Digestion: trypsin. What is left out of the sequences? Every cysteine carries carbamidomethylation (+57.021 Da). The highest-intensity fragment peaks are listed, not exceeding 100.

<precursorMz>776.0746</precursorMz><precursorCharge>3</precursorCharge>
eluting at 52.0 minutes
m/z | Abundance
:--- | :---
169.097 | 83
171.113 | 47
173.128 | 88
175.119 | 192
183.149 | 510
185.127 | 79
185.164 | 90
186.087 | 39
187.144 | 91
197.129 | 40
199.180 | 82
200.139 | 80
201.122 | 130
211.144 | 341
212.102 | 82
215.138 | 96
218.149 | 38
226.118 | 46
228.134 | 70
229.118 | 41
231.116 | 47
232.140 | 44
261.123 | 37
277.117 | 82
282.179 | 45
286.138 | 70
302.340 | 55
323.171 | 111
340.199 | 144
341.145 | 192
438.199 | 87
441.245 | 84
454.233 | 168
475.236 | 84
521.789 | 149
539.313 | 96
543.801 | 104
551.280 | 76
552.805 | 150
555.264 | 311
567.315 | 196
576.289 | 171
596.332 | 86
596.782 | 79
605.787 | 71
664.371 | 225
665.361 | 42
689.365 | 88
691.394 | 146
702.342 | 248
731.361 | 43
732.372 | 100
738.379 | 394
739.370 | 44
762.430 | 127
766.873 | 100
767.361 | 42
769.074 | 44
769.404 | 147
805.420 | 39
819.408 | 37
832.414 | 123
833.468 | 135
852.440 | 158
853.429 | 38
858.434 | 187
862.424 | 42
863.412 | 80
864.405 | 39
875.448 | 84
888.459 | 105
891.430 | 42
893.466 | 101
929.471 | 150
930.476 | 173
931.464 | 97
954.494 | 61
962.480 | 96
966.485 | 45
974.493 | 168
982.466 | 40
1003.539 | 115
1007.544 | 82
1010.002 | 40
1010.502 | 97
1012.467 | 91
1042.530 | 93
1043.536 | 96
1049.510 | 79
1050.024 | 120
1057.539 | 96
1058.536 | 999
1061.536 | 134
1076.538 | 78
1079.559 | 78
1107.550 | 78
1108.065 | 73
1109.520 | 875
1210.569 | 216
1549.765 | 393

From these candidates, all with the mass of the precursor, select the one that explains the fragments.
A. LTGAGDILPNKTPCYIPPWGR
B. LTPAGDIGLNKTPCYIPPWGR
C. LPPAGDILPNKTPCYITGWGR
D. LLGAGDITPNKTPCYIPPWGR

The answer is C, LPPAGDILPNKTPCYITGWGR. Matched fragment ions of the b and y series: 5 for A, 5 for B, 21 for C and 4 for D.

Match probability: 0.99
Peak labels:
175.12	y1+ +R
232.14	y2+ +G
475.24	y4+ +GW
576.29	y5+ +T
689.37	y6+ +I
852.44	y7+ +Y
1012.47	y8+ +C
1109.52	y9+ +P
555.26	y9++
1210.57	y10+ +T
605.79	y10++
1549.77	y13+ +PNK
888.46	y15++ +IL
974.49	y17++ +GD
1010.00	y18++ +A
1058.54	y19++ +P
738.38	y20+++ +P
211.14	b2+ +LP
551.28	b6+
664.37	b7+ +I
819.41	b15++
1076.54	b20++
596.78	y10-H2O++
766.87	y13-NH3++
1050.02	y19-NH3++
183.15	a2+
169.10	int. PA
187.14	int. IT-CO
197.13	int. IT-H2O
201.12	int. DI-CO
212.10	int. PN
215.14	int. IT
226.12	int. PAG
229.12	int. DI
286.14	int. GDI
323.17	int. PPAG
340.20	int. PNK
341.15	int. PAGD
438.20	int. PPAGD
441.25	int. PNKT
454.23	int. PAGDI
567.32	int. PAGDIL